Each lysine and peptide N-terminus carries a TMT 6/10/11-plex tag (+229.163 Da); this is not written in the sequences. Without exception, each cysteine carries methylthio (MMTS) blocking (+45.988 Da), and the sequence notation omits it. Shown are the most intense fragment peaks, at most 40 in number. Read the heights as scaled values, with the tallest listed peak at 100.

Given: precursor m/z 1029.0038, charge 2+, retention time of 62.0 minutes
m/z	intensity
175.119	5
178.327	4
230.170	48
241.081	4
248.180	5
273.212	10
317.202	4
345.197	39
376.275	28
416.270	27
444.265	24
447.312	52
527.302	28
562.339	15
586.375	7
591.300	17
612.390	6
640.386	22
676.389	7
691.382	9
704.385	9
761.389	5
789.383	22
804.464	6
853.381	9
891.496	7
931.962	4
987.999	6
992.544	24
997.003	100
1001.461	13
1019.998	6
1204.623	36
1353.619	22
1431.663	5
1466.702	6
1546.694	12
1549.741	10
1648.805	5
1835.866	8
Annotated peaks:
tag ion	230.170
a1	317.202
b1	345.197
y1	376.275
a2	416.270
b2	444.265
y2	447.312
b3-CH4SO	527.302
y3	562.339
b3	591.300
b4-CH4SO	640.386
a4	676.389
y4	691.382
b4	704.385
b5-CH4SO	789.383
y5	804.464
b5	853.381
y6	891.496
y7	992.544
prec-CH4SO²⁺	997.003
b7-CH4SO	1001.461
prec-H2O²⁺	1019.998
y9	1204.623
y10	1353.619
b11-CH4SO	1431.663
y11	1466.702
b12-CH4SO	1546.694
y12-CH4SO	1549.741
y13-CH4SO	1648.805
Rank 1: DVM[Oxidation]ICPDTSLEDAK
Match probability: 0.99
Modified residues: oxidation on M3
Error: -0.1 ppm
Explained intensity: 90%
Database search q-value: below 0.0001
Protein's organism: Mus musculus
Measured neutral mass: 2055.993 Da
Stretches of unproven order: P6-D7

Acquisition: Source organism: Mus musculus. Conditions of this sample: strain: C57BL/6J; material: quadriceps muscle; extract: TiO2 phosphopeptide enrichment (acetyl-lysine flow-through); sex: female; mixed groups: young, aged, aged + Corylin, pooled reference. Protease for the digest: trypsin. What were the spectra measured on? Orbitrap Fusion Lumos.